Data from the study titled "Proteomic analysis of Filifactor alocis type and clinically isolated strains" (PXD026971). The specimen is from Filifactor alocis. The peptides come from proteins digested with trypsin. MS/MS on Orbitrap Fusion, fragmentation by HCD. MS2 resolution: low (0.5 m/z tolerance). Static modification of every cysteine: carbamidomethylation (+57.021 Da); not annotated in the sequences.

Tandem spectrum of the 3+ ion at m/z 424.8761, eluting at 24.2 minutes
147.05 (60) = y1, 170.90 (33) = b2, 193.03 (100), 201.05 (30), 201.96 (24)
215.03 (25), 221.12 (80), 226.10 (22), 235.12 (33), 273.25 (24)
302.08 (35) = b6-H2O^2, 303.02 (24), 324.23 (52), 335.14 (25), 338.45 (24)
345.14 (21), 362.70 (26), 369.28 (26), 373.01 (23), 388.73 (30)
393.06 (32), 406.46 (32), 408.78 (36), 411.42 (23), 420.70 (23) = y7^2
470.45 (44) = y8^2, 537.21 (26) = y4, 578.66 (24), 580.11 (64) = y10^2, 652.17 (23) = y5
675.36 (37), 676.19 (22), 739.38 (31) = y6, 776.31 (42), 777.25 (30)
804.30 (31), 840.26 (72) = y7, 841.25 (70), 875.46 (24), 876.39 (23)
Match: IGYVTSDKM[+15.9949]DK
Estimated confidence: near certain, 99%
Mods: oxidation on M9
Molecular formula: C54H89N13O20S
Theoretical neutral mass: 1271.6068 Da
Precursor mass error: -0.2 ppm
Intensity explained: 29%
Bonds covered: 8 of 10
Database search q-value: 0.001
Species: Filifactor alocis
Measured neutral mass: 1271.606 Da
Residues the ladder does not order: K8-D10